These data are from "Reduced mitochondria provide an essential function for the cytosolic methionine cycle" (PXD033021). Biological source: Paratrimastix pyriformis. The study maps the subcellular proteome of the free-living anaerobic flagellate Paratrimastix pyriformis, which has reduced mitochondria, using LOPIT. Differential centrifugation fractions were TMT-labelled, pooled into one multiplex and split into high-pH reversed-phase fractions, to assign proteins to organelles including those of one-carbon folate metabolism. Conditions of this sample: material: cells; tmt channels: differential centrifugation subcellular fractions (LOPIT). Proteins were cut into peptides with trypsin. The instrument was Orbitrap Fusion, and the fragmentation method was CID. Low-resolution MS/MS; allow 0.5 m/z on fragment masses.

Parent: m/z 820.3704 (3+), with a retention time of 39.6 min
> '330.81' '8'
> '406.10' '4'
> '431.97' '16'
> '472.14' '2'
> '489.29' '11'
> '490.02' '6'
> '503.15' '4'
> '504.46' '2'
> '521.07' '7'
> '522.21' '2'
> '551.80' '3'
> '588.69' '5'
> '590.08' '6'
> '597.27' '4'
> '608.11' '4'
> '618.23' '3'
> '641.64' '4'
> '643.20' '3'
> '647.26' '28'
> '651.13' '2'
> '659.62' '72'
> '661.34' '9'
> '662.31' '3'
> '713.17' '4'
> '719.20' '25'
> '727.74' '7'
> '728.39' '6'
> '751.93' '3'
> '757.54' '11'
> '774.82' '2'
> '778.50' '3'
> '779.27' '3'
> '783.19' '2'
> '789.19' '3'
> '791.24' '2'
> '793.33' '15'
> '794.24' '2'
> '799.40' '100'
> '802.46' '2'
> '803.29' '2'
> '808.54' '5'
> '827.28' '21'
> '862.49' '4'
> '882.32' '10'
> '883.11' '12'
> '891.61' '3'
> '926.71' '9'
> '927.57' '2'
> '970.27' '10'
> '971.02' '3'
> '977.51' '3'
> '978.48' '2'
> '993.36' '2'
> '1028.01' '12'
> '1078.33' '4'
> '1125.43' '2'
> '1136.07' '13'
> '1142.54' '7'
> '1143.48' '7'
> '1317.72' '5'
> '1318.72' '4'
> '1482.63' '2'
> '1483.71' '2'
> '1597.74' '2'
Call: [+42.0106]-M[+15.9949]DTDSAQPTHPQDDSDK[+229.1629]QR (confidence 0.99)
Elemental formula: C95[13C]4H156N29[15N]O41S
Matched intensity: 72%
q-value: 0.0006
Source protein: Uncharacterized protein (PAPYR_9609, A0ABQ8UC45)
Residues: 1-19
Precursor neutral mass: 2458.089 Da
Order not shown by the fragments: M1-D2, A6-Q7, T9-H10, P11-D13, S15-D16, K17-R19
Peak assignments:
* 799.40 = b14 2+
* 659.62 = y9 2+
* 647.26 = y15 3+
* 719.20 = y17 3+ or y10-H2O 2+
* 827.28 = y12 2+
* 431.97 = y5 2+
* 757.54 = y4-H2O or y18 3+
* 489.29 = y6 2+
* 882.32 = y13-H2O 2+ or y13-NH3 2+
* 970.27 = y15 2+
* 926.71 = y14 2+
* 661.34 = b6-H2O
* 330.81 = y3 2+
* 1142.54 = b10
* 521.07 = b4
* 1317.72 = y9
* 1318.72 = y9 iso1
* 608.11 = b5
* 1078.33 = y17 2+
* 862.49 = y5
* 406.10 = b3
* 778.50 = y11 2+
* 618.23 = y14 3+
* 977.51 = y6
* 662.31 = b6-H2O iso1
* 551.80 = y12 3+
* 1597.74 = b14
* 1482.63 = b13
* 978.48 = y6 iso1
* 522.21 = b4 iso1
* 1483.71 = b13 iso1